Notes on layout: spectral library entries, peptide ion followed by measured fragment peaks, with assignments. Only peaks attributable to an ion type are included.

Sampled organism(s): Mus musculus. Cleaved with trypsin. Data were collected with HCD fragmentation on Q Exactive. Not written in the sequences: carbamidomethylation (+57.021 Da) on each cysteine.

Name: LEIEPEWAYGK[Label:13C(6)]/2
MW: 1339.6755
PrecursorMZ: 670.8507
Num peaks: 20
102.055 112 imm. E
136.075 236 imm. Y
153.132 22 y1
210.154 103 y2
215.138 693 a2
225.122 32 b2-H2O
243.133 999 b2
356.217 123 b3
372.177 20 int. EIE
373.218 127 y3
413.181 98 int. PEW
428.716 203 y7 2+
444.252 84 y4
484.214 125 int. PEWA
630.331 115 y5
647.281 76 int. PEWAY
838.423 35 y7-H2O
856.428 606 y7
967.454 107 y8-H2O
985.465 124 y8
Confidence: 0.99